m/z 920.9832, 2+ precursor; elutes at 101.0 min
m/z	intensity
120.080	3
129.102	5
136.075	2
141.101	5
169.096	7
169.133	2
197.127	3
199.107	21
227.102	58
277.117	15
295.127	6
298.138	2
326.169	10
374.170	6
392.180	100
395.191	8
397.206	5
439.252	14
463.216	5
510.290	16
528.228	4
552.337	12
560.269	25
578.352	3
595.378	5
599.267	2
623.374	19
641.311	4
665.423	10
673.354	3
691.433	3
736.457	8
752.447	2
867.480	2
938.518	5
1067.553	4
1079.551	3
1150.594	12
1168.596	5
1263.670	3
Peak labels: 295.13 y2 +EF | 392.18 y3 +P | 463.22 y4 +A | 560.27 y5 +P | 673.35 y6 +L | 169.10 b2 +AP | 397.21 b4 +VE | 510.29 b5 +L | 623.37 b6 +I | 736.46 b7 +L | 938.52 b9 +SD | 1067.55 b10 +E | 1168.60 b11 +T | 277.12 y2-H2O | 374.17 y3-H2O | 1150.59 b11-H2O | 1263.67 b12-H2O | 141.10 a2 | 595.38 a6 | 169.13 int. PV-CO | 197.13 int. PV | 199.11 int. PE-CO | 227.10 int. PE | 298.14 int. APE | 326.17 int. PVE | 395.19 int. PAPE | 439.25 int. PVEL | 552.34 int. PVELI | 665.42 int. PVELIL | 120.08 imm(F)
Match: APVELILSDETLPAPEF (prob. 99%)
Mods: none | Elemental formula: C85H133N17O28 | Precursor error: +0.7 ppm | Matched intensity: 93% | Bonds covered: 12 of 16 | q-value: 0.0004 | From protein: Alpha-1B-glycoprotein (A1BG, P04217) | Stretches of unproven order: A1-P2, V3-E4, S8-D9, E16-F17

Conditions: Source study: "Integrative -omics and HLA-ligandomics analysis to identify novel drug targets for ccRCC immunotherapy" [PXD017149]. Sample species: Homo sapiens. Recorded for this sample: material: tumor tissue; clinical group: clear cell renal cell carcinoma; extract: HLA class II peptides (Tü39 and L243 immunoprecipitation). No protease step here; the peptides were measured undigested. Instrument: LTQ Orbitrap, HCD.